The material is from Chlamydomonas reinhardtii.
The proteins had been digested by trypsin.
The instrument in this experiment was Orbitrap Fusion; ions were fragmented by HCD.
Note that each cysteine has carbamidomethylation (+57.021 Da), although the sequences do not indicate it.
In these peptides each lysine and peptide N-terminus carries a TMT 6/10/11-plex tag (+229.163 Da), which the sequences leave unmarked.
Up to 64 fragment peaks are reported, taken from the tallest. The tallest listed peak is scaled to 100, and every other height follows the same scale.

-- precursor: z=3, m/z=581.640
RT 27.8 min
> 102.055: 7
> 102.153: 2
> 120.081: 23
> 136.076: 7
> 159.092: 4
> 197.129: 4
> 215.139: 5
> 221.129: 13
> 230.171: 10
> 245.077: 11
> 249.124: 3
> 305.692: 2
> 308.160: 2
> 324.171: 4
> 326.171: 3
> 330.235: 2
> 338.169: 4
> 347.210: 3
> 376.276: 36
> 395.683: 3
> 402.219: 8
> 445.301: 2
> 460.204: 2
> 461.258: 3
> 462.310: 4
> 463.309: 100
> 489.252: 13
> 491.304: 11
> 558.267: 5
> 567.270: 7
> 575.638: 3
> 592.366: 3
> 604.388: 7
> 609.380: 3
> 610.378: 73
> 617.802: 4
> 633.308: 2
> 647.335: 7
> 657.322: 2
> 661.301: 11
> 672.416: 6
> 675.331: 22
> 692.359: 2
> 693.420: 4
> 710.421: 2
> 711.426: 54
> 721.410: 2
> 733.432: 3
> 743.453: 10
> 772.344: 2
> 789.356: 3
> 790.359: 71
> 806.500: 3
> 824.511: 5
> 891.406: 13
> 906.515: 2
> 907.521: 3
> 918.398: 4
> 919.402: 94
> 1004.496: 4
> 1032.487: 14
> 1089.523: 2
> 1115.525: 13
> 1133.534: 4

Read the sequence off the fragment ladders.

Precursor m/z 581.640, charge 3+, neutral mass 1741.898 Da.

y ions, from the C-terminus, starting at water plus a proton (19.018):
y1 376.276: +357.258 = K(+229.16)
y2 463.309: +87.033 = S
y3 610.378: +147.069 = F
y4 711.426: +101.048 = T
y5 824.511: +113.085 = L/I
Subtract the last y ion from the whole peptide (MH+): 918.39 = a gap that this step does not resolve

b ions, from the N-terminus, starting at a proton (1.007):
b2 402.219: +401.212 = a gap (could be D + G, after taking off the terminal +229.16, in either order)
b3 489.252: +87.033 = S
b4 675.331: +186.079 = W
b5 790.359: +115.028 = D
b6 919.402: +129.043 = E
b7 1032.487: +113.085 = L/I
b8 1133.534: +101.047 = T
Remaining mass between the last b ion and MH+ - H2O: 591.36 = a gap that this step does not resolve

That gives <401.212>SWDELTFSK; these steps do not settle the rest. L = Leu or Ile.

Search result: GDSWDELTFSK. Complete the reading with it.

The gap of 401.212 is [TMT6plex]-GD, calculated 401.211.
Calculated mass 1741.893 Da; observed 1741.898 Da.

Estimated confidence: 99%
Identified fragments:
  102.055 immonium E
  120.081 immonium F
  159.092 immonium W
  197.129 internal LT-H2O
  215.139 internal LT
  221.129 internal TF-CO
  230.171 cleaved tag
  245.077 internal DE
  249.124 internal TF
  305.692 y3++
  347.210 y4-H2O++
  376.276 y1
  402.219 b2
  445.301 y2-H2O
  461.258 a3
  463.309 y2
  489.252 b3
  575.638 precursor-H2O+++
  592.366 y3-H2O
  610.378 y3
  647.335 a4
  657.322 b4-H2O
  675.331 b4
  693.420 y4-H2O
  711.426 y4
  772.344 b5-H2O
  790.359 b5
  806.500 y5-H2O
  824.511 y5
  891.406 a6
  919.402 b6
  1004.496 a7
  1032.487 b7
  1115.525 b8-H2O
  1133.534 b8